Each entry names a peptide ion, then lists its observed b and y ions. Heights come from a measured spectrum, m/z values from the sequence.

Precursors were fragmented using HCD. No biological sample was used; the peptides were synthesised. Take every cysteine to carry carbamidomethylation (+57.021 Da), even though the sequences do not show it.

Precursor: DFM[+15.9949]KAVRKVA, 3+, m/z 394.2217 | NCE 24
189.123 3 y2+
263.103 11 b2+
286.698 1 y5++
322.216 9 y6++
386.264 27 y7++
410.138 3 b3+
459.781 100 y8++
473.319 4 y4+
496.771 15 b8++
533.315 27 y9++
546.305 22 b9++
572.388 5 y5+
643.425 5 y6+

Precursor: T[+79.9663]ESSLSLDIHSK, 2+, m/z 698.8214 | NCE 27
147.113 6 y1+
234.145 36 y2+
311.064 10 b2+
371.204 33 y3+
398.096 7 b3+
456.761 3 y8++
484.288 47 y4+
485.128 2 b4+
543.793 29 y10++
598.212 1 b5+
599.315 41 y5+
608.314 7 y11++
712.399 32 y6+
799.431 100 y7+
912.515 33 y8+
999.547 49 y9+
1086.579 33 y10+
1163.498 2 b10+
1215.622 5 y11+

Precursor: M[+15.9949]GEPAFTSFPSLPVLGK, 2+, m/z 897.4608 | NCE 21
147.113 1 y1+
204.134 11 y2+
205.064 31 b2+
317.218 7 y3+
334.107 64 b3+
431.159 2 b4+
502.197 13 b5+
513.340 37 y5+
626.424 2 y6+
649.265 24 b6+
713.456 2 y7+
730.911 100 y14++
750.313 11 b7+
795.432 5 y15++
810.508 49 y8+
837.345 6 b8+
957.577 13 y9+
984.413 17 b9+
1044.609 19 y10+
1145.656 31 y11+
1168.498 1 b11+
1281.582 12 b12+
1292.725 18 y12+
1363.762 2 y13+
1460.815 61 y14+
1477.703 3 b14+
1590.787 4 b15+

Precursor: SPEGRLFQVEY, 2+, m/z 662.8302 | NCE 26
182.081 26 y1+
185.092 9 b2+
311.124 20 y2+
314.135 6 b3+
394.208 2 b7++
410.192 11 y3+
458.238 71 b8++
507.772 66 b9++
527.257 9 b5+
538.251 7 y4+
572.293 82 b10++
619.314 14 y10++
640.341 12 b6+
787.410 31 b7+
915.468 73 b8+
1011.526 11 y8+
1014.537 100 b9+
1140.568 12 y9+
1143.579 34 b10+

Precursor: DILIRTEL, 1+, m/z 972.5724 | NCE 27
229.118 5 b2+
342.202 26 b3+
455.286 5 b4+
518.293 3 y4+
611.388 17 b5+
631.377 5 y5+
712.435 6 b6+
744.461 7 y6+
841.478 33 b7+
857.545 100 y7+

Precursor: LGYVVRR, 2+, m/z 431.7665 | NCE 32
171.113 20 b2+
175.119 100 y1+
265.182 6 y4++
334.176 12 b3+
346.714 27 y5++
375.224 42 y6++
430.288 20 y3+
433.245 7 b4+
529.357 21 y4+
688.414 24 b6+
749.442 41 y6+

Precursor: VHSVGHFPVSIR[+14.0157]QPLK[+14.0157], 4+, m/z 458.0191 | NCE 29
161.128 6 y1+
237.135 13 b2+
309.161 15 b6++
324.167 2 b3+
355.897 12 y9+++
371.265 1 y3+
382.696 3 b7++
404.920 2 y10+++
435.282 6 y7++
450.607 5 y11+++
469.614 5 y12+++
480.257 4 b5+
484.816 9 y8++
531.647 22 y14+++
533.343 100 y9++
577.334 6 y15+++
606.877 19 y10++
617.315 15 b6+
703.917 8 y12++
869.557 2 y7+
1065.678 1 y9+

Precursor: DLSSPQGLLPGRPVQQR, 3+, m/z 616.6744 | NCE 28
175.119 2 y1+
229.118 21 b2+
316.150 6 b3+
403.182 1 b4+
469.270 12 y8++
525.812 10 y9++
582.354 3 y10++
610.865 25 y11++
627.357 2 y5+
674.894 12 y12++
723.420 100 y13++
766.936 30 y14++
810.452 77 y15++

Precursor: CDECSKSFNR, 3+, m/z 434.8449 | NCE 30
175.119 12 y1+
276.065 10 b2+
289.162 18 y2+
326.182 8 y5++
369.698 19 y6++
405.107 12 b3+
436.230 25 y3+
449.714 46 y7++
514.235 36 y8++
523.262 100 y4+
565.138 2 b4+
571.748 53 y9++
651.357 13 y5+
738.389 23 y6+
898.420 9 y7+

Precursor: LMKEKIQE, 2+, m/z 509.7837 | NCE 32
148.060 15 y1+
245.132 11 b2+
276.119 13 y2+
372.228 3 b6++
373.227 2 b3+
387.721 32 y6++
389.203 6 y3+
436.257 5 b7++
453.242 31 y7++
502.269 9 b4+
517.298 21 y4+
630.364 14 b5+
646.341 39 y5+
743.448 6 b6+
774.436 100 y6+
871.507 2 b7+
905.476 25 y7+

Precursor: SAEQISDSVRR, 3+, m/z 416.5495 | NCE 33
159.076 45 b2+
175.119 31 y1+
259.164 60 y4++
288.119 5 b3+
316.677 8 y5++
331.220 2 y2+
360.193 64 y6++
416.178 1 b4+
416.735 70 y7++
480.765 50 y8++
517.320 14 y4+
545.286 100 y9++
580.805 21 y10++
632.347 3 y5+
719.379 12 y6+
832.464 4 y7+